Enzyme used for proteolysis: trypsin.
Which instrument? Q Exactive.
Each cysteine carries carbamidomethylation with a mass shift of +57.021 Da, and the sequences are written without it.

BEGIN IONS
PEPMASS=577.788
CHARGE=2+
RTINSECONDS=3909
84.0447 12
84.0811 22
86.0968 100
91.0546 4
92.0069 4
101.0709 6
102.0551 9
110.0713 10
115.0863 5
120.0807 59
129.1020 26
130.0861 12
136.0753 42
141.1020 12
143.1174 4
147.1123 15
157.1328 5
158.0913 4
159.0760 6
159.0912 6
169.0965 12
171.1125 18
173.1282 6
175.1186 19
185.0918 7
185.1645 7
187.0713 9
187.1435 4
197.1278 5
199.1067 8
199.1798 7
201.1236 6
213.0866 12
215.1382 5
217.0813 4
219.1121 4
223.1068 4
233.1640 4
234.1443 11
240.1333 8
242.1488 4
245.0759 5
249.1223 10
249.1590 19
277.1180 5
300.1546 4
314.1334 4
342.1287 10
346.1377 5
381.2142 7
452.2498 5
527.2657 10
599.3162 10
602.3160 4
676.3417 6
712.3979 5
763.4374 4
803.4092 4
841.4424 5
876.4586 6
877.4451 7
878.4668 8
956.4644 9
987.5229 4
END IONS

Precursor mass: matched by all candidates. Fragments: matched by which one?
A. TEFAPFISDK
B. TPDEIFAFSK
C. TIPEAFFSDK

TPDEIFAFSK, labeled B. Matching b and y ions: 2 for A, 11 for B and 3 for C.

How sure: near certain, 99%
Fragment annotation:
84.0447,immonium E-H2O
84.0811,immonium K-NH3
86.0968,immonium L/I
102.0551,immonium E
120.0807,immonium F
129.1020,y1-H2O
130.0861,y1-NH3
147.1123,y1
171.1125,a2
185.0918,internal-PD-CO
199.1067,b2
213.0866,internal-PD
217.0813,internal-DE-CO
219.1121,internal-FA
234.1443,y2
245.0759,internal-DE
314.1334,b3
342.1287,internal-PDE
381.2142,y3
452.2498,y4
527.2657,y9++
599.3162,y5
712.3979,y6
841.4424,y7
956.4644,y8